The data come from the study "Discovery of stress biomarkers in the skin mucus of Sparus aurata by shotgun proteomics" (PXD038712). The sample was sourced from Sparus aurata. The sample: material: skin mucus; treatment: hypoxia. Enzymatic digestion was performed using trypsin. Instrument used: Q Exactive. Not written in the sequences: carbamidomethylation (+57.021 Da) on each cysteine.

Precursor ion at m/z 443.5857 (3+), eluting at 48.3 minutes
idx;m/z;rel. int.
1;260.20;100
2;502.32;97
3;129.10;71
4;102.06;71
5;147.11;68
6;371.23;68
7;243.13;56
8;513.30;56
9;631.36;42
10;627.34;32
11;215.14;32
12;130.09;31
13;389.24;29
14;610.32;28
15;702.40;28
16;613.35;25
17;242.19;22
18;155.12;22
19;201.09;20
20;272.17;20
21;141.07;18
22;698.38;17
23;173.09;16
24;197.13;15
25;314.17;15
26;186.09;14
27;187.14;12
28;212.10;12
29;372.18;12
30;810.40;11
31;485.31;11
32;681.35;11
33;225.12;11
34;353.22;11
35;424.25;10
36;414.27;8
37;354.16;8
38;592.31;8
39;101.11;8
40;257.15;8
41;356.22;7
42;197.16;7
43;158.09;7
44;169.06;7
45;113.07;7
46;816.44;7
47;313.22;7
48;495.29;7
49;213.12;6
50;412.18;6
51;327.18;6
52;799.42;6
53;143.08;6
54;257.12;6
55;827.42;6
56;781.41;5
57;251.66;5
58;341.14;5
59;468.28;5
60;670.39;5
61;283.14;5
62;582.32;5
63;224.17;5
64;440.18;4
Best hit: KLEAANAELELK 99%
Elemental formula: C58H101N15O20
Calculated monoisotopic mass: 1327.7347 Da
Precursor mass error: +0.4 ppm
Matched intensity: 86%
Bond coverage: 9 of 11
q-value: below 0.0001
Protein match: Keratin, type I cytoskeletal 13-like (LOC115575999, A0A671WEC4)
Protein's organism: Sparus aurata
Measured neutral mass: 1327.735 Da
Matched peaks: 101.11 = a1 | 102.06 = imm(E) | 129.10 = y1-H2O | 130.09 = y1-NH3 | 143.08 = int AA | 147.11 = y1 | 158.09 = int AN-CO | 173.09 = int EA-CO | 186.09 = int AN | 201.09 = int EA | 213.12 = b4-NH3^2+ | 215.14 = int LE-CO | 224.17 = b2-H2O | 225.12 = int LE-H2O | 242.19 = b2 | 243.13 = int LE | 251.66 = y4^2+ | 257.12 = int AAN | 257.15 = b5^2+ | 260.20 = y2 | 314.17 = int LEA | 353.22 = b3-H2O | 354.16 = int ELE-H2O | 356.22 = int LEL | 371.23 = b3 | 372.18 = int ELE | 389.24 = y3 | 424.25 = b4-H2O | 485.31 = a5 | 495.29 = b5-H2O | 502.32 = y4 | 513.30 = b5 | 592.31 = y11-NH3^2+ | 610.32 = b6-NH3 | 613.35 = y5-H2O | 627.34 = b6 | 631.36 = y5 | 670.39 = a7 | 681.35 = b7-NH3 | 698.38 = b7 | 702.40 = y6 | 799.42 = y7-NH3 | 810.40 = b8-NH3 | 816.44 = y7 | 827.42 = b8